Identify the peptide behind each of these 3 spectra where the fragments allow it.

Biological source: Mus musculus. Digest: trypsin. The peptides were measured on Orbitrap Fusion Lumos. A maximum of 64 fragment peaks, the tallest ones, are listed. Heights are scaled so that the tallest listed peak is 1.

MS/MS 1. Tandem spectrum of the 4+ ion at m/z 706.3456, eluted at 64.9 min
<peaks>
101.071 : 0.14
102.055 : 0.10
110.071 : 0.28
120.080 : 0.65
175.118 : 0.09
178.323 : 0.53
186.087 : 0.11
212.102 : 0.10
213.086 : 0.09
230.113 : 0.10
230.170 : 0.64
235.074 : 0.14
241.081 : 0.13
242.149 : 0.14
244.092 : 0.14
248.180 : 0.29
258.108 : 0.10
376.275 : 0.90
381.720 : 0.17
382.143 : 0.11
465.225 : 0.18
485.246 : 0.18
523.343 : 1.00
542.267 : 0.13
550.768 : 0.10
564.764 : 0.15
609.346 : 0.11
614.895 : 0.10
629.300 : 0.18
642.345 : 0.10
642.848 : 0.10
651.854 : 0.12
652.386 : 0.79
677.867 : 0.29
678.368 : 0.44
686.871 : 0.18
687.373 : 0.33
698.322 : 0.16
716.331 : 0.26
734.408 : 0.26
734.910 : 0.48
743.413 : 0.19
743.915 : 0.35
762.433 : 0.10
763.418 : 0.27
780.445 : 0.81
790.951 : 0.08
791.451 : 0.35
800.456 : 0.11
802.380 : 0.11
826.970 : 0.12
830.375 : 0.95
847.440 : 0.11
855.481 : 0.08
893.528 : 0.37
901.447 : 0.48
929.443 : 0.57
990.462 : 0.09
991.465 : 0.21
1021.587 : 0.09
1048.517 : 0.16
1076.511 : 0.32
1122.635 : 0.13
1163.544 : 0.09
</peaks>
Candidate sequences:
1. RAGAEGSSNVFSM(ox)FDQTQIQEFK(tmt) - secure, 99%
Modified residues: oxidation on M13 and a TMT 6/10/11-plex tag on K23
Theoretical neutral mass: 2821.3544 Da
Peak labels:
y2	523.343
b9	830.375
y1	376.275
y4	780.445
y3	652.386
F immonium	120.080
intact tag	230.170
b10	929.443
a10	901.447
y5	893.528
b11	1076.511
y4-NH3	763.418
b8	716.331
b7	629.300
b10²⁺	465.225
b5	485.246
y4-H2O²⁺	381.720
b8-H2O	698.322
a11	1048.517
internal QI	242.149
Q immonium	101.071
internal SM(ox)	235.074
internal DQ	244.092
b6	542.267
y7	1122.635
a9	802.380
internal FSM(ox)	382.143
internal QE	258.108
E immonium	102.055
internal QT-H2O	212.102
internal QT	230.113
y4-H2O	762.433
b12	1163.544
y6	1021.587

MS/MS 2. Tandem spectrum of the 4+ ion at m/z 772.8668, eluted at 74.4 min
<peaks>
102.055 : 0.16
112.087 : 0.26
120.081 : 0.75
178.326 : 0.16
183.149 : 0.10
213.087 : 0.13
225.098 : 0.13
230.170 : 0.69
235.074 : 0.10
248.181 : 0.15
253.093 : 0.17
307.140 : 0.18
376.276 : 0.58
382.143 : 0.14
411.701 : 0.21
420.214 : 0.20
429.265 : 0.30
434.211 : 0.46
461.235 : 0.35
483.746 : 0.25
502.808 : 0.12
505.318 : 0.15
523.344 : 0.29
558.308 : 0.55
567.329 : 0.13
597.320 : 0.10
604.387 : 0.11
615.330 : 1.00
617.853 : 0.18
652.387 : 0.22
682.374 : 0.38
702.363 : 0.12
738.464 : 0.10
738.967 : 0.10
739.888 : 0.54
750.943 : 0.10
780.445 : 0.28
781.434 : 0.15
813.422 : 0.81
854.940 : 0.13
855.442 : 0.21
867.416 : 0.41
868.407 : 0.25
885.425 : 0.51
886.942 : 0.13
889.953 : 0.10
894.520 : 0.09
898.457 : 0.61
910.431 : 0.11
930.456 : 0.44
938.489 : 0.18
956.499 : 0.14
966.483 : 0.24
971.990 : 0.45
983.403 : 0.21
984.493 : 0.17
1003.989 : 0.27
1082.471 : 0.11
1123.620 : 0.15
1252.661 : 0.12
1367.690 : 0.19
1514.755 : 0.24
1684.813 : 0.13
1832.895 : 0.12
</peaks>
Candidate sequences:
1. (tmt)-AGAEGSS(ph)NVFSMFDQTQIQEFK(tmt)E - favoured, 80%
2. (tmt)-AGAEGS(ph)SNVFSMFDQTQIQEFK(tmt)E - outside chance, 20%
Peak labels (best match):
b5	615.330
F immonium	120.081
intact tag	230.170
b4	558.308
b8-H3PO4	885.425
y13²⁺	930.456
b3	429.265
y14²⁺	1003.989
y3	652.387
b8	983.403
b9-H3PO4	984.493
E immonium	102.055
y4	781.434
y2	505.318
y12²⁺	886.942
b6	702.363
b9	1082.471
b5-H2O	597.320

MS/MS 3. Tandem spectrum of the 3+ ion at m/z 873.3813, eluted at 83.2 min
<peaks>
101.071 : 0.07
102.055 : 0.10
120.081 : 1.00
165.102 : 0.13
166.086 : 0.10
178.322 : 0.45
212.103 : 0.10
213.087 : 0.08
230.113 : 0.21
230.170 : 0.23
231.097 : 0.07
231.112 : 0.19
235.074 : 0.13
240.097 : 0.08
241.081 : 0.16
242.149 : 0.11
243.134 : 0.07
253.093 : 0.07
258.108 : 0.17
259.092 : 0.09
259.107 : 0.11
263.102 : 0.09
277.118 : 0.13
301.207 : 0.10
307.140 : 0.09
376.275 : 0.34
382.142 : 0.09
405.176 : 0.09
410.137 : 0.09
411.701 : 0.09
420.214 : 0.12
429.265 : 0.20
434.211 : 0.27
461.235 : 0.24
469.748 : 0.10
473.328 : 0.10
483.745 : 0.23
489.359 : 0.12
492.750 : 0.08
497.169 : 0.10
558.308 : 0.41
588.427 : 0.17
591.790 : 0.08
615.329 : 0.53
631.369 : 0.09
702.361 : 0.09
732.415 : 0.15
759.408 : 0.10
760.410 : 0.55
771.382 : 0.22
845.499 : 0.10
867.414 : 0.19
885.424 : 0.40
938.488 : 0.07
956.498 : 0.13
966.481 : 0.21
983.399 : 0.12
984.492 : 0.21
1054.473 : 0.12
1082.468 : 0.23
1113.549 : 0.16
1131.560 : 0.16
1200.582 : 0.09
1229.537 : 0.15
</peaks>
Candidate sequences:
1. (tmt)-AGAEGSS(ph)NVFSM(ox)FDQTQIQEF - probable, 95%
Modified residues: a TMT 6/10/11-plex tag on the N-terminus, phosphorylation on S7 and oxidation on M12
Theoretical neutral mass: 2617.1247 Da
Peptide ends: one end was not made by the enzyme
Peak labels:
F immonium	120.081
b5	615.329
b4	558.308
b8-H3PO4	885.424
intact tag	230.170
b9	1082.468
b7-H3PO4	771.382
b9-H3PO4	984.492
b3	429.265
internal GAE	258.108
b10-H3PO4	1131.560
b10	1229.537
y2-H2O	277.118
a9	1054.473
b8	983.399
E immonium	102.055
b1	301.207
y1	166.086
internal SM(ox)FD	497.169
b6	702.361
y3-H2O	405.176
internal FSM(ox)	382.142
internal M(ox)FD	410.137
internal GAE-H2O	240.097
Q immonium	101.071